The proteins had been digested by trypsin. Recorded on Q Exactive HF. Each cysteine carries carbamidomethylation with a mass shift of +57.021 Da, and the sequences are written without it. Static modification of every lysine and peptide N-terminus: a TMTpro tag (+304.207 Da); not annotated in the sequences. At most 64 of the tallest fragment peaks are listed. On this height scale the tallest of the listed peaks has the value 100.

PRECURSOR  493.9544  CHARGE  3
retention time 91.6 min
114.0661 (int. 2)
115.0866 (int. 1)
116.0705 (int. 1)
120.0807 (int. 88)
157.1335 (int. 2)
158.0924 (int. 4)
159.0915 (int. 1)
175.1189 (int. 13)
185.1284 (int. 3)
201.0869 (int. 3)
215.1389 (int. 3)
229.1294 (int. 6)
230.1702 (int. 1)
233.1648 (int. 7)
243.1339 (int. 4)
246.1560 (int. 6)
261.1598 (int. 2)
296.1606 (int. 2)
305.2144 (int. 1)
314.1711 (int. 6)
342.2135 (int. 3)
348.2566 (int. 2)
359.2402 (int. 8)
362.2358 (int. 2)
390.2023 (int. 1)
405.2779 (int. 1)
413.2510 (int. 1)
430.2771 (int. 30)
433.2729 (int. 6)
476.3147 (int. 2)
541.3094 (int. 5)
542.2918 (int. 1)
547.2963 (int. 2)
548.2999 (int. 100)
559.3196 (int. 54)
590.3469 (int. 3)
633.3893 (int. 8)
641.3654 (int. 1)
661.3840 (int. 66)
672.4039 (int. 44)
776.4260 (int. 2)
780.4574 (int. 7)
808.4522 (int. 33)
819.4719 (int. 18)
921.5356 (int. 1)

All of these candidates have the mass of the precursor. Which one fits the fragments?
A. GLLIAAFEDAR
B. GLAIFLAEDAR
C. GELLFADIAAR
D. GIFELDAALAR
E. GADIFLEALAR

E, that is, GADIFLEALAR. Count of matched b and y ions: 3 for A, 3 for B, 4 for C, 5 for D and 13 for E.

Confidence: secure
Labelled peaks: 175.12 y1 +R | 246.16 y2 +A | 359.24 y3 +L | 430.28 y4 +A | 559.32 y5 +E | 672.40 y6 +L | 819.47 y7 +F | 362.24 b1 +G | 433.27 b2 +A | 548.30 b3 +D | 661.38 b4 +I | 808.45 b5 +F | 921.54 b6 +L | 158.09 y1-NH3 | 229.13 y2-NH3 | 342.21 y3-NH3 | 413.25 y4-NH3 | 541.31 y5-H2O | 542.29 y5-NH3 | 405.28 a2 | 633.39 a4 | 780.46 a5 | 157.13 internal AL-CO | 185.13 internal AL | 201.09 internal EA | 215.14 internal LE-CO | 233.16 internal IF-CO | 243.13 internal LE | 261.16 internal IF | 296.16 internal LEA-H2O | 314.17 internal LEA | 390.20 internal FLE | 120.08 Imm-F | 305.21 cleaved tag